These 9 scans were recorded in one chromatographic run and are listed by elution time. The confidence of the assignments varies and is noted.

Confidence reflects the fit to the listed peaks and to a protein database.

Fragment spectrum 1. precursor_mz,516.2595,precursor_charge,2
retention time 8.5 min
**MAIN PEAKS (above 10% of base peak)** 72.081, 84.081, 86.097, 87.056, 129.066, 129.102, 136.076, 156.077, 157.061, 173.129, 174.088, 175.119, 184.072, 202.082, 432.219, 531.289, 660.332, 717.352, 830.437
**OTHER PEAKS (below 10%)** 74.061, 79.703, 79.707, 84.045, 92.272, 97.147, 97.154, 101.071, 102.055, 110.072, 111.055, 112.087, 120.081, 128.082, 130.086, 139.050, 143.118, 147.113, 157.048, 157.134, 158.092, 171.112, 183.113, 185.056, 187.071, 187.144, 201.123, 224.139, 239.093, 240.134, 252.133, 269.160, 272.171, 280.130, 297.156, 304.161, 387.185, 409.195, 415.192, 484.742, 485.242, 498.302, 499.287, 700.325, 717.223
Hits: {"(cam)-GSLGEVQER": "fair"}
Assigned peaks: y1 at 175.119, y2 at 304.161, y3 at 432.219, y4 at 531.289, y5 at 660.332, y6 at 717.352, y7 at 830.437, b2 at 202.082, y1-NH3 at 158.092, y3-NH3 at 415.192, y6-NH3 at 700.325, b2-H2O at 184.072, b3-H2O at 297.156, a1 at 87.056, a2 at 174.088, internal-LG-CO at 143.118, internal-LG at 171.112, internal-SL-CO at 173.129, internal-SL-H2O at 183.113, internal-GE at 187.071, internal-SL at 201.123, internal-SLGE at 387.185, imm V at 72.081, imm E-H2O at 84.045, imm L/I at 86.097, imm Q at 101.071, imm E at 102.055, imm R-NH3 at 112.087

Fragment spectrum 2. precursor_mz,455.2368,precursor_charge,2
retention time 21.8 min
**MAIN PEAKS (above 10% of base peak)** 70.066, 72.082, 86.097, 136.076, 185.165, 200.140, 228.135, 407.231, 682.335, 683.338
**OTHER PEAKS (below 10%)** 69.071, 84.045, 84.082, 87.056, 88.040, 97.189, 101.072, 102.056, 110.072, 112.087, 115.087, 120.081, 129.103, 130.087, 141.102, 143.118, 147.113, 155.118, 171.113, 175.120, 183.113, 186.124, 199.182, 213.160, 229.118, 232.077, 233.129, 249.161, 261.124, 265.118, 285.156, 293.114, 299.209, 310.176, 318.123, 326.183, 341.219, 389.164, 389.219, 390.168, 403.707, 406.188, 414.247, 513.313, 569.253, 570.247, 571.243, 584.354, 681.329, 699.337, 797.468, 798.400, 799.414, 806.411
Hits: no confident match

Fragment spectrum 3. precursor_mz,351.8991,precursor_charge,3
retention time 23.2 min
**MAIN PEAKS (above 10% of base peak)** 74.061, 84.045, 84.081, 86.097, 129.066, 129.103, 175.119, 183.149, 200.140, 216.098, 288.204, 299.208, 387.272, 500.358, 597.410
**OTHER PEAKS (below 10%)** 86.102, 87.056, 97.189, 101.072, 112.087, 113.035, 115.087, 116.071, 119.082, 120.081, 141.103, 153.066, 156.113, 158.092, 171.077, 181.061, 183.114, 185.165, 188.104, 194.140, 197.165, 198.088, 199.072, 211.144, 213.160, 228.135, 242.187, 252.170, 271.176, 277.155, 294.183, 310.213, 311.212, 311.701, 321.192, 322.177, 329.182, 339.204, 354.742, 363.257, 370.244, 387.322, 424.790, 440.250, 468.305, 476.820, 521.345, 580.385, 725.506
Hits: no confident match

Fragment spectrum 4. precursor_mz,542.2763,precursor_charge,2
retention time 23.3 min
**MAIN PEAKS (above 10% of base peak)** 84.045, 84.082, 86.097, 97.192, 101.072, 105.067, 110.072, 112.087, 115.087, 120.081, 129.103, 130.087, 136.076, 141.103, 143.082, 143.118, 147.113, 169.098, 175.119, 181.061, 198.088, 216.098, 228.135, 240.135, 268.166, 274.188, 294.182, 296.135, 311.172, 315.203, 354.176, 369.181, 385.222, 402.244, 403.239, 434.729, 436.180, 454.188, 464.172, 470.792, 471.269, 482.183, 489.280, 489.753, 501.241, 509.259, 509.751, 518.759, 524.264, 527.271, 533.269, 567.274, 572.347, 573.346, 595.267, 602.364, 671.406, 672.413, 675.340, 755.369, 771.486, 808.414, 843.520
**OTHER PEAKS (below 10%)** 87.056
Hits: {"SQLELSQVR with an aluminium ion in place of three protons (+23.958 Da); the site is not settled": "good"}
Assigned peaks: y1 at 175.119, y2 at 274.188, y3 at 402.244, y4 at 489.280, y5 at 602.364, y6 at 755.369, y7++ at 434.729, b2 at 216.098, b4 at 482.183, b5 at 595.267, y3-NH3 at 385.222, y4-H2O at 471.269, y6-H2O++ at 369.181, y8-H2O++ at 489.753, b2-H2O at 198.088, b3-H2O at 311.172, b4-H2O at 464.172, a4 at 454.188, a5 at 567.274, prec-H2O++ at 533.269, imm Q-NH3 at 84.045, imm L/I at 86.097, imm Q at 101.072, imm R-NH3 at 112.087

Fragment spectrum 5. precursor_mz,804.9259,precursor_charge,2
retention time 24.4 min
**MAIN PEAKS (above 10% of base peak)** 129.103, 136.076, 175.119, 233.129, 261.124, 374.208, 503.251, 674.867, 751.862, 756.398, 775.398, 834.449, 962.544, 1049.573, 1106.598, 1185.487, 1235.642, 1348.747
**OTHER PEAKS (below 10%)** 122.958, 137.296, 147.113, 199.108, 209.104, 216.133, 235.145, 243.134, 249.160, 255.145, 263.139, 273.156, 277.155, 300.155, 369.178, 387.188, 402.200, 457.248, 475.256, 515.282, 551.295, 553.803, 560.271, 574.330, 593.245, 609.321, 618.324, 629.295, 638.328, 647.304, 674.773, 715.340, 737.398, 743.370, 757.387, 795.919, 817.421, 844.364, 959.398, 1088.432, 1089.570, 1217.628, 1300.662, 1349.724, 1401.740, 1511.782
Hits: {"PYLEGSKPVSTFQR": "firm"}
Calculated monoisotopic mass: 1607.8308 Da
Intensity explained: 79%
Bonds covered: 11 of 13
Order taken from the database: T11-Q13
Assigned peaks: y1 at 175.119, y4 at 551.295, y5 at 638.328, y6 at 737.398, y7 at 834.449, y8 at 962.544, y9 at 1049.573, y10 at 1106.598, y10++ at 553.803, y11 at 1235.642, y11++ at 618.324, y12++ at 674.867, y13 at 1511.782, y13++ at 756.398, b2 at 261.124, b3 at 374.208, b4 at 503.251, b5 at 560.271, b6 at 647.304, b7 at 775.398, y7-NH3 at 817.421, y10-NH3 at 1089.570, y11-H2O at 1217.628, y11-H2O++ at 609.321, b6-H2O at 629.295, b7-H2O at 757.387, a2 at 233.129, a4 at 475.256, prec-H2O++ at 795.919, internal-SK at 216.133, internal-LE at 243.134, internal-YL-CO at 249.160, internal-GSK-H2O at 255.145, internal-GSK at 273.156, internal-YL at 277.155, internal-LEG at 300.155, internal-LEGS at 387.188, internal-EGSK at 402.200, imm Y at 136.076

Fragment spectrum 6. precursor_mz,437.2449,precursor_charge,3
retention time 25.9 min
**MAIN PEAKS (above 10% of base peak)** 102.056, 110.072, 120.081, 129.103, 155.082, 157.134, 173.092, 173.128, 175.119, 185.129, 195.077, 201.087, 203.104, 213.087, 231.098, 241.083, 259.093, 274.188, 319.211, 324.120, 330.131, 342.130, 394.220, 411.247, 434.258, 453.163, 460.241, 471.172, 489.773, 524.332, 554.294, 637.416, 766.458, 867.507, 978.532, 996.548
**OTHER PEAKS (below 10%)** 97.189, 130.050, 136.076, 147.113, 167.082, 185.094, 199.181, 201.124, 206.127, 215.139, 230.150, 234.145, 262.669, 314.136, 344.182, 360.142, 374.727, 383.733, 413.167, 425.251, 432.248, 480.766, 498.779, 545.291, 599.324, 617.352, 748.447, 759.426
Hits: {"IAEETEIIHVR": "firm"}
Calculated monoisotopic mass: 1308.7038 Da
Intensity explained: 82%
Bonds covered: 9 of 10
Order taken from the database: I1-A2
Assigned peaks: y1 at 175.119, y2 at 274.188, y3 at 411.247, y3++ at 206.127, y4 at 524.332, y4++ at 262.669, y5 at 637.416, y5++ at 319.211, y6 at 766.458, y6++ at 383.733, y7 at 867.507, y7++ at 434.258, y8 at 996.548, y8++ at 498.779, b2 at 185.129, y3-NH3 at 394.220, y6-H2O at 748.447, y6-H2O++ at 374.727, y7-H2O++ at 425.251, y8-H2O at 978.532, y8-H2O++ at 489.773, y9-H2O++ at 554.294, a2 at 157.134, internal-AE-CO at 173.092, internal-AE at 201.087, internal-ET-CO at 203.104, internal-ET-H2O at 213.087, internal-ET at 231.098, internal-EE-H2O at 241.083, internal-EE at 259.093, internal-AEE at 330.131, internal-EET-H2O at 342.130, internal-TEI at 344.182, internal-EET at 360.142, imm E at 102.056, imm H at 110.072

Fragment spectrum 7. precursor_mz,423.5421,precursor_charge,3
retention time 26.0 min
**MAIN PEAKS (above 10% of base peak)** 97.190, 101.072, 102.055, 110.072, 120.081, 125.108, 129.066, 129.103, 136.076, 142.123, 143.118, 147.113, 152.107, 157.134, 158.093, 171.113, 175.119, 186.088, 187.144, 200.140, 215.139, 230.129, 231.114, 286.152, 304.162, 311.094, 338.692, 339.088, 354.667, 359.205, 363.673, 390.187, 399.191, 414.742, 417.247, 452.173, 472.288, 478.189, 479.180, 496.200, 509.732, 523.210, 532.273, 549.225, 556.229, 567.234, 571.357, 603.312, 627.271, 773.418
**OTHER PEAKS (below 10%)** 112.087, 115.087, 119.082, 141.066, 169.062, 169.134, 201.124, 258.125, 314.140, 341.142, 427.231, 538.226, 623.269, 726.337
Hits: {"LTQEAVADLER + an aluminium ion in place of three protons (+23.958 Da) (site open)": "good"}
Assigned peaks: y1 at 175.119, y2 at 304.162, y3 at 417.247, y4 at 556.229, y5 at 627.271, y5++ at 314.140, y6 at 726.337, y6++ at 363.673, y7++ at 399.191, b2 at 215.139, y1-NH3 at 158.093, y2-H2O at 286.152, y4-H2O at 538.226, y6-H2O++ at 354.667, y7-H2O++ at 390.187, a2 at 187.144, imm Q at 101.072, imm E at 102.055, imm R-NH3 at 112.087

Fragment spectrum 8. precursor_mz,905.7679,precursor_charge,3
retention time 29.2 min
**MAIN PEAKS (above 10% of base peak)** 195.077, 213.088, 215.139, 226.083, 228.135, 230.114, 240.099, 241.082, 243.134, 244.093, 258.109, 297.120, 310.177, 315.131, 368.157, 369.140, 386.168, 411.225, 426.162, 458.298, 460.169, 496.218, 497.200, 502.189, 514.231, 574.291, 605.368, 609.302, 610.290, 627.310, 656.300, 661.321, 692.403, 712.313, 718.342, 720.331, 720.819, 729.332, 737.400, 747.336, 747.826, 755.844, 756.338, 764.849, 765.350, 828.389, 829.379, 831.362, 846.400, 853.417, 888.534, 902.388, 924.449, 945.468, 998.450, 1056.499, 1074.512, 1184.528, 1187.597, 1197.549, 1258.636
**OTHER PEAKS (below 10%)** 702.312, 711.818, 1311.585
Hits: {"QEQGALKN(deam)AGSENEALEVQGSYTYK": "tentative", "QEQGALKN(deam)AGSENEAIEVQGSYTYK": "tentative"}
The I/L forms fit the peaks equally well.
Assigned peaks for the first candidate: y2 at 310.177, y3 at 411.225, y4 at 574.291, y5 at 661.321, y6 at 718.342, y7 at 846.400, y8 at 945.468, y9 at 1074.512, y10 at 1187.597, y11 at 1258.636, b2 at 258.109, b3 at 386.168, b5 at 514.231, b6 at 627.310, b14++ at 729.332, b15++ at 764.849, y7-H2O at 828.389, y7-NH3 at 829.379, y9-H2O at 1056.499, b2-H2O at 240.099, b2-NH3 at 241.082, b3-H2O at 368.157, b3-NH3 at 369.140, b4-NH3 at 426.162, b5-H2O at 496.218, b5-NH3 at 497.200, b6-H2O at 609.302, b6-NH3 at 610.290, b7-H2O at 737.400, b9-NH3 at 924.449, b12-NH3 at 1197.549, b13-NH3 at 1311.585, b13-NH3++ at 656.300, b14-H2O++ at 720.331, b14-NH3++ at 720.819, b15-H2O++ at 755.844, b15-NH3++ at 756.338, a2 at 230.114, internal-LE-CO at 215.139, internal-EN-H2O at 226.083, internal-VQ at 228.135, internal-LE at 243.134, internal-EN at 244.093, internal-EQG-H2O at 297.120, internal-EQG at 315.131, internal-SENE at 460.169, b15++ isotope at 765.350

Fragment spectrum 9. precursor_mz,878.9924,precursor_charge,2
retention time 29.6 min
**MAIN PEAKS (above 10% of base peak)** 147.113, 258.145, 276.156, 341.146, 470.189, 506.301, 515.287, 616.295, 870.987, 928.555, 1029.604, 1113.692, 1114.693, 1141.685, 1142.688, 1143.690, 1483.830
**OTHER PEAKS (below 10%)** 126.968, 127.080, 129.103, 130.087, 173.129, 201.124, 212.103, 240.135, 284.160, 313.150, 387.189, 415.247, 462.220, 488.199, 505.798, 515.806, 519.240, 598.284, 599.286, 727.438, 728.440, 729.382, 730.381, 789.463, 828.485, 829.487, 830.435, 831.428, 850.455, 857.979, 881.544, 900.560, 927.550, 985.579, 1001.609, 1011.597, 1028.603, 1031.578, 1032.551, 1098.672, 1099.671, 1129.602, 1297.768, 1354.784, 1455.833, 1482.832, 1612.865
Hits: {"ATK(me3)GDLVTVTLPGGEEK": "fair"}
Assigned peaks: y1 at 147.113, y2 at 276.156, y4 at 462.220, y5 at 519.240, y6 at 616.295, y7 at 729.382, y8 at 830.435, y11 at 1129.602, b5 at 515.287, b7 at 727.438, b8 at 828.485, b9 at 927.550, b10 at 1028.603, b11 at 1141.685, y1-H2O at 129.103, y1-NH3 at 130.087, y2-H2O at 258.145, y3-H2O at 387.189, y6-H2O at 598.284, b10-H2O++ at 505.798, a11 at 1113.692, internal-PGG at 212.103, internal-PGGE at 341.146, internal-PGGEE at 470.189

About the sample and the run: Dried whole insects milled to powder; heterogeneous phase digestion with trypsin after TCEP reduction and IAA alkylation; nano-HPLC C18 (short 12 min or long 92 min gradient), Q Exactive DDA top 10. Sample details: material: dried whole insect powder. Cleavage enzyme: trypsin. Measured on Q Exactive HF.